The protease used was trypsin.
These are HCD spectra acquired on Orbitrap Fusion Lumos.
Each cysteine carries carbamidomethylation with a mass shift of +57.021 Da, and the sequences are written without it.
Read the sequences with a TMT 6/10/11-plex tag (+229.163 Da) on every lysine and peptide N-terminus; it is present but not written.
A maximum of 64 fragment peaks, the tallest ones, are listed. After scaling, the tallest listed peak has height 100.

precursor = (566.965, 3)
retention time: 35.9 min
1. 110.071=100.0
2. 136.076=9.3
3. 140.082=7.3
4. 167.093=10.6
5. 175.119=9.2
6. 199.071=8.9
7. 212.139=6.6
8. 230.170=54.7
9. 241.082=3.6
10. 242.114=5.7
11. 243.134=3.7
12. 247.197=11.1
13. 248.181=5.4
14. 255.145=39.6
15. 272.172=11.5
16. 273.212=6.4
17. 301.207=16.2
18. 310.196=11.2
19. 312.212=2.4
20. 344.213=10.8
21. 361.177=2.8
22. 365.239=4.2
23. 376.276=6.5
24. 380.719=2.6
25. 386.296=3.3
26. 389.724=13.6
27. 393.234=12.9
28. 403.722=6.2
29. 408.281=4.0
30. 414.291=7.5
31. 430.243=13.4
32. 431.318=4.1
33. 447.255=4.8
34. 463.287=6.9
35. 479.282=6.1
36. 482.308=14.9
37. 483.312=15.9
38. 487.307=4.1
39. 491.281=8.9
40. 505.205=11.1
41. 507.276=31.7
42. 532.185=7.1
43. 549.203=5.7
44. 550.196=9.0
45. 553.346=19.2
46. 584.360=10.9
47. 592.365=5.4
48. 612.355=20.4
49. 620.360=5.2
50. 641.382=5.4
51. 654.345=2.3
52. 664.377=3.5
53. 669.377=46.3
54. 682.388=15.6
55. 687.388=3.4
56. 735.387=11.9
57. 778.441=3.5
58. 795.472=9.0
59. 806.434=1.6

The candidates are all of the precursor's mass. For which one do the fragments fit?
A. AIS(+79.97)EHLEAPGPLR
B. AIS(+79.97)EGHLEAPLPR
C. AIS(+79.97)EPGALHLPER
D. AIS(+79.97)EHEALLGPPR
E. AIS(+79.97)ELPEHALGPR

Option B. The counts of b and y ions that match are 3 for A, 8 for B, 3 for C, 4 for D and 4 for E.

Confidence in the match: 99%
Fragment ions: 110.071 H immonium, 230.170 tag ion, 669.377 b5-H3PO4, 255.145 y2-NH3, 612.355 b4-H3PO4, 553.346 y5, 301.207 b1, 483.312 b3-H3PO4, 682.388 y6, 482.308 y4, 389.724 y7-NH3++, 272.172 y2, 175.119 y1, 795.472 y7, 414.291 b2, 273.212 a1, 403.722 b6-H3PO4++, 243.134 int LE, 778.441 y7-NH3, 664.377 y6-H2O, 386.296 a2, 806.434 b6-H3PO4